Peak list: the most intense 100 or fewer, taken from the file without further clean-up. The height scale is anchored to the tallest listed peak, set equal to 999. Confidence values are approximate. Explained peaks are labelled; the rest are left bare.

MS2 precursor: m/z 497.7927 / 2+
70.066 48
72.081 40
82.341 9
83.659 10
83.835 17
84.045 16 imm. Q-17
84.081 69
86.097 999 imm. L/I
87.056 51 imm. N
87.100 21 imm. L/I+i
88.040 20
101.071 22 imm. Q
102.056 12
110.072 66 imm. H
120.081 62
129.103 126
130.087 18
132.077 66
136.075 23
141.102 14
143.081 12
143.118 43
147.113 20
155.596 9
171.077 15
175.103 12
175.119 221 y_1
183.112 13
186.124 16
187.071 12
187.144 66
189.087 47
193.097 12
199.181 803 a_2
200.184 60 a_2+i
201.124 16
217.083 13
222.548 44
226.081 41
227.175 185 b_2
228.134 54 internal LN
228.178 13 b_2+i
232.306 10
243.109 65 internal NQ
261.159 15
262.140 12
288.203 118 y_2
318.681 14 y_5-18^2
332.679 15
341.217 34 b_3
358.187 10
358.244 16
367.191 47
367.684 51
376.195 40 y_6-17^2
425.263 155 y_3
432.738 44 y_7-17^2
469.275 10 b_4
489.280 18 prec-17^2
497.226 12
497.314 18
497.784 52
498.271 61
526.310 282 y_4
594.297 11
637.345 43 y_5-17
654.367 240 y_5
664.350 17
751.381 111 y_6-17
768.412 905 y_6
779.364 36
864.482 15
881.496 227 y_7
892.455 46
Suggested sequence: LLNQTHLR (prob. 0.99)
Bonds covered: 7 of 7; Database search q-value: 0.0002; Observed mass: 993.571 Da; Termini: one end was not made by the enzyme; Order not fixed by the main ion series: none

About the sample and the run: In terms of species, the sample is from Verticillium dahliae JR2. Sample conditions: strain: JR2; material: mycelium; medium: simulated xylem medium; time: 2 days; extract: GFP pull-down eluate. The sample was digested using trypsin. Instrument of acquisition: Q Exactive HF. Peaks come from MaxQuant's processed lists, in which most multiply charged fragments are given as 1+.